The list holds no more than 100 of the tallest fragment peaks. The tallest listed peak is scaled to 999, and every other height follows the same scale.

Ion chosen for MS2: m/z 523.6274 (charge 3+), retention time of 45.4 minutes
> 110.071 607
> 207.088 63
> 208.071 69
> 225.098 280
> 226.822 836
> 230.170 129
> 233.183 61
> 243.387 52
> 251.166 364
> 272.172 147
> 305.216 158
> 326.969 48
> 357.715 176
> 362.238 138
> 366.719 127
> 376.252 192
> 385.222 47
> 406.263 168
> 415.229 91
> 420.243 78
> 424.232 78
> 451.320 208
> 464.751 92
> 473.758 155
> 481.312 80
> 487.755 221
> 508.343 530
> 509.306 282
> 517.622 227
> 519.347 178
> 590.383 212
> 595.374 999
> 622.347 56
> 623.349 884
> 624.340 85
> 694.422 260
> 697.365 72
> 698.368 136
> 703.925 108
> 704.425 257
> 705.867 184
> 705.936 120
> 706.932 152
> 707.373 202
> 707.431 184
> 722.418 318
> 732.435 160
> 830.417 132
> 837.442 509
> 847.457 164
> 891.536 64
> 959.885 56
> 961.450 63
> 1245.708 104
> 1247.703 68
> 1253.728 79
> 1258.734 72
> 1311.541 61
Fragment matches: 451.320 is y1, 508.343 is y2, 595.374 is y3, 732.435 is y4, 366.719 is y4 2+, 847.457 is y5, 424.232 is y5 2+, 362.238 is b1, 509.306 is b2, 623.349 is b3, 722.418 is b4, 837.442 is b5, 487.755 is b6 2+, 357.715 is y4-H2O 2+, 415.229 is y5-H2O 2+, 481.312 is a2, 694.422 is a4, 517.622 is parent-H2O 3+, 207.088 is int. HS-H2O, 225.098 is int. HS, 110.071 is imm H, 305.216 is intact tag
Putative peptide: [TMTpro]-GFNVDHSGK[TMTpro]
ID confidence: very high, 99%
Mods: a TMTpro tag on the N-terminus and a TMTpro tag on K9 | Molecular formula: C57[13C]14H111N15[15N]4O20 | Calculated mass: 1567.8604 Da | Cleavages seen: 8 of 8 | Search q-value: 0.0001 | Order not fixed by the main ion series: none

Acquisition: enzyme=trypsin. Recorded on Orbitrap Fusion Lumos.